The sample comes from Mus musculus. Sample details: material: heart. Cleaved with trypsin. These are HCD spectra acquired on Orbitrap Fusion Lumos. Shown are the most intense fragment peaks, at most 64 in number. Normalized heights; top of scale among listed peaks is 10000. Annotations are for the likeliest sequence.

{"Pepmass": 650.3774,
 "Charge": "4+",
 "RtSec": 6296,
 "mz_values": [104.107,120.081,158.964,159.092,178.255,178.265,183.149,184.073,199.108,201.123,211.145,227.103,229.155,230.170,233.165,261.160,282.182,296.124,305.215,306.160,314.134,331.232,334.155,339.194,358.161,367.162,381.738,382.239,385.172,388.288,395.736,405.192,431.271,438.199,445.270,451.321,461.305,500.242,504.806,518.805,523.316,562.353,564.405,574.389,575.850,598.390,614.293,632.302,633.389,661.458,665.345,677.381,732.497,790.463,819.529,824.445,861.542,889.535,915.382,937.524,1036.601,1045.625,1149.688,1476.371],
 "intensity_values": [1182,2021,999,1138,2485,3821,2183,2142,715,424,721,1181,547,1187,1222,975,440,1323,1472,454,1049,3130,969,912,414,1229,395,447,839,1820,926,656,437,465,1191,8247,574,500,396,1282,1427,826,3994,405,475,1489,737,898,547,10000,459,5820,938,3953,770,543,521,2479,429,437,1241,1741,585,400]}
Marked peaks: 120.081 [imm(F)]; 159.092 [imm(W)]; 183.149 [int PL-CO]; 199.108 [int PE-CO]; 211.145 [int PL]; 227.103 [int PE]; 233.165 [int FI-CO]; 261.160 [int FI]; 282.182 [int APL]; 296.124 [int PES-H2O]; 305.215 [intact tag]; 306.160 [int FW-CO]; 314.134 [int PES]; 331.232 [y(3)++]; 334.155 [int FW]; 339.194 [b(3)++]; 358.161 [int EDL]; 385.172 [int APES]; 395.736 [b(4)++]; 405.192 [int FWA]; 445.270 [b(5)++]; 451.321 [y(1)]; 518.805 [b(6)++]; 523.316 [y(7)++]; 562.353 [b(2)]; 564.405 [y(2)]; 661.458 [y(3)]; 677.381 [b(3)]; 732.497 [y(4)]; 790.463 [b(4)]; 819.529 [y(5)]; 861.542 [a(5)]; 889.535 [b(5)]; 1036.601 [b(6)]; 1045.625 [y(7)]; 1149.688 [b(7)]
Best candidate: K[TMTpro]EDLVFIFWAPESAPLK[TMTpro] - 95%
Modifications: a TMTpro tag on K1 and a TMTpro tag on K17
Theoretical neutral mass: 2597.4754 Da
Mass error: +1.9 ppm
Source protein: Cofilin-2 (Cfl2, P45591)
Residues: 96-112
Organism: Mus musculus
Neutral mass: 2597.480 Da
Residues whose order the peaks leave open: K1-E2, F8-A10, P11-E12